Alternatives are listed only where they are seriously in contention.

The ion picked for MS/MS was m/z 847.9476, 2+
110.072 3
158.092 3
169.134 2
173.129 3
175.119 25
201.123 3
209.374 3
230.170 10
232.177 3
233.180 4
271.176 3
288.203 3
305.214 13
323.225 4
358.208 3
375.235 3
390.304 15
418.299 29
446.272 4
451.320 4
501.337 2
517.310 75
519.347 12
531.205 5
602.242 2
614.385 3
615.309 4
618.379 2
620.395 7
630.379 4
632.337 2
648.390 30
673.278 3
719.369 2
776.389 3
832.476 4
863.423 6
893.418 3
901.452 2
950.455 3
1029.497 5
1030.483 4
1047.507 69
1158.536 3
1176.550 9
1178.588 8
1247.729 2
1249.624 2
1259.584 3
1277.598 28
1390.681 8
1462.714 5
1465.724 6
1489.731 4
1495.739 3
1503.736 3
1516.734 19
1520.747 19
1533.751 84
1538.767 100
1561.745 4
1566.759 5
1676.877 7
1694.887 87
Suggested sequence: (tmtpro)-LTEPSSGSDAASIR [99%]
Modified residues: a TMTpro tag on the N-terminus; Formula: C64[13C]7H120N18[15N]2O27; Calculated monoisotopic mass: 1693.8807 Da; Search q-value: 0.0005; From protein: Very long-chain specific acyl-CoA dehydrogenase, mitochondrial (ACADVL, P49748); Species: Homo sapiens; Precursor neutral mass: 1693.881 Da; Order taken from the database: none
Interpreted peaks:
m/z 158.092: y1-NH3
m/z 173.129: internal-SI-CO
m/z 175.119: y1
m/z 201.123: internal-SI
m/z 271.176: y2-NH3
m/z 288.203: y2
m/z 305.214: cleaved tag
m/z 358.208: y3-NH3
m/z 375.235: y3
m/z 390.304: a1
m/z 418.299: b1
m/z 446.272: y4
m/z 501.337: b2-H2O
m/z 517.310: y5
m/z 519.347: b2
m/z 531.205: internal-PSSGSD
m/z 615.309: y6-NH3
m/z 620.395: a3
m/z 630.379: b3-H2O
m/z 632.337: y6
m/z 648.390: b3
m/z 719.369: y7
m/z 776.389: y8
m/z 832.476: b5
m/z 863.423: y9
m/z 950.455: y10
m/z 1029.497: y11-H2O
m/z 1030.483: y11-NH3
m/z 1047.507: y11
m/z 1158.536: y12-H2O
m/z 1176.550: y12
m/z 1178.588: b9
m/z 1249.624: b10
m/z 1259.584: y13-H2O
m/z 1277.598: y13
m/z 1694.887: p

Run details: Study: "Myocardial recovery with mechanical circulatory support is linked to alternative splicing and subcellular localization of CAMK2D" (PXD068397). The sample was sourced from Homo sapiens. Digested with trypsin. Note that the instrument was Q Exactive HF-X. Fragment peaks have been charge-reduced to 1+ wherever their charge could be determined.